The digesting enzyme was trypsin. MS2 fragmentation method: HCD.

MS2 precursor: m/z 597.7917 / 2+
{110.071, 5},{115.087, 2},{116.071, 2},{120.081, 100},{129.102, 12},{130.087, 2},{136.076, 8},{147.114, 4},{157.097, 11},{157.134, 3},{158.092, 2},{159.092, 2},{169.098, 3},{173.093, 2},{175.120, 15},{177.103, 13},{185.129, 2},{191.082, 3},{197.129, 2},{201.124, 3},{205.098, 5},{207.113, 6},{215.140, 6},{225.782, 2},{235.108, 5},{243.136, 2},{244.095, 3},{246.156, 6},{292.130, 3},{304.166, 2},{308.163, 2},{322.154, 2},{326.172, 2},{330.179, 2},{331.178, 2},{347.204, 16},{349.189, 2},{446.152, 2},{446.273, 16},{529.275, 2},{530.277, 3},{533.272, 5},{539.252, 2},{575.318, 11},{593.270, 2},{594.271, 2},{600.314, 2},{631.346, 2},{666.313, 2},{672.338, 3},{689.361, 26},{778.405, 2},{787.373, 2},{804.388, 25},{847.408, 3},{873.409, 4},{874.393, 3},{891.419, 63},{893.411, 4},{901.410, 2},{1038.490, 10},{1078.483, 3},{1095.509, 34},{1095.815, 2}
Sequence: VGFSDNEVTAR
ID confidence: 99%
Cleavages seen: 10 of 10
Peak assignments:
{110.071, 5} ?,{115.087, 2} ?,{116.071, 2} ?,{120.081, 100} immonium F,{129.102, 12} a2,{130.087, 2} ?,{136.076, 8} ?,{147.114, 4} ?,{157.097, 11} b2,{157.134, 3} ?,{158.092, 2} y1-NH3,{159.092, 2} ?,{169.098, 3} ?,{173.093, 2} internal TA,{175.120, 15} y1,{177.103, 13} internal GF-CO,{185.129, 2} ?,{191.082, 3} ?,{197.129, 2} ?,{201.124, 3} internal VT,{205.098, 5} internal GF,{207.113, 6} internal FS-CO,{215.140, 6} ?,{225.782, 2} ?,{235.108, 5} internal FS,{243.136, 2} ?,{244.095, 3} internal NE,{246.156, 6} y2,{292.130, 3} internal GFS,{304.166, 2} b3,{308.163, 2} ?,{322.154, 2} ?,{326.172, 2} ?,{330.179, 2} y3-NH3,{331.178, 2} ?,{347.204, 16} y3,{349.189, 2} ?,{446.152, 2} internal SDNE,{446.273, 16} y4,{529.275, 2} ?,{530.277, 3} ?,{533.272, 5} ?,{539.252, 2} y10-H2O 2+,{575.318, 11} y5,{593.270, 2} ?,{594.271, 2} ?,{600.314, 2} ?,{631.346, 2} ?,{666.313, 2} ?,{672.338, 3} y6-NH3,{689.361, 26} y6,{778.405, 2} ?,{787.373, 2} ?,{804.388, 25} y7,{847.408, 3} ?,{873.409, 4} y8-H2O,{874.393, 3} y8-NH3,{891.419, 63} y8,{893.411, 4} ?,{901.410, 2} ?,{1038.490, 10} y9,{1078.483, 3} y10-NH3,{1095.509, 34} y10,{1095.815, 2} ?